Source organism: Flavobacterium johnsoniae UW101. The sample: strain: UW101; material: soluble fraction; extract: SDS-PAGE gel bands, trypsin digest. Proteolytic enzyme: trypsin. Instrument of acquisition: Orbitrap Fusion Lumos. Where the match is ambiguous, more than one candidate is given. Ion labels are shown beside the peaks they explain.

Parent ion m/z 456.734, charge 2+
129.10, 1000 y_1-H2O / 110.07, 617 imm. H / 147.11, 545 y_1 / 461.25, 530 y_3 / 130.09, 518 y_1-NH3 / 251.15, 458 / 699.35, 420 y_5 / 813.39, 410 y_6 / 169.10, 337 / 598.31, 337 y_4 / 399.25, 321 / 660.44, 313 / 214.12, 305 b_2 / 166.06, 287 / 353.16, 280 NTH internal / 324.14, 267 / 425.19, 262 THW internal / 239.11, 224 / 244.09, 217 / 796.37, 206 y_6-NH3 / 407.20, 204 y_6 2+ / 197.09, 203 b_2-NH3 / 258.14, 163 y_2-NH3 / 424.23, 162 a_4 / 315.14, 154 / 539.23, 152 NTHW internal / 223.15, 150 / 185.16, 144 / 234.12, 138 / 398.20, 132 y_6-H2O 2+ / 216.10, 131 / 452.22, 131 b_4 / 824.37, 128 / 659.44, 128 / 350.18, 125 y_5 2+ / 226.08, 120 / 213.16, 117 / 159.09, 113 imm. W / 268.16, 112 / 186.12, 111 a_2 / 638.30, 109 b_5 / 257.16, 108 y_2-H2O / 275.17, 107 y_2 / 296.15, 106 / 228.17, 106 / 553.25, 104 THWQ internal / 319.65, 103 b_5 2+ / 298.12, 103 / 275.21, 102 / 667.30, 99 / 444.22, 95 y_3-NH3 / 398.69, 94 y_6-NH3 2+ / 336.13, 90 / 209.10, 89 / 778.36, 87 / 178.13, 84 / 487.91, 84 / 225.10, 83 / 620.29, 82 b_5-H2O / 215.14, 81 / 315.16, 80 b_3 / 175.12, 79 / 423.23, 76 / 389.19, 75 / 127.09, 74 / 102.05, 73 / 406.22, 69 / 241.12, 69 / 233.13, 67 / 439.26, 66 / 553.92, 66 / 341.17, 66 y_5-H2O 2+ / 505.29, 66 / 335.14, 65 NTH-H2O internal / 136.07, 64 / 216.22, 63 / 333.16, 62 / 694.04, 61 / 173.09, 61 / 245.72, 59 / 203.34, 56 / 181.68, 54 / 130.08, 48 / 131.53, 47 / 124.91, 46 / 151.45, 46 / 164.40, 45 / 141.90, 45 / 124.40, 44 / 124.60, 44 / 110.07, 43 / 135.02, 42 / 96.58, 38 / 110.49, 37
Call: VNTHWQK [99%]
PTMs: none | Chemical formula: C41H61N13O11 | Calculated monoisotopic mass: 911.4613 Da | Explained intensity: 54% | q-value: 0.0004 | Species: Flavobacterium johnsoniae | Precursor neutral mass: 911.453 Da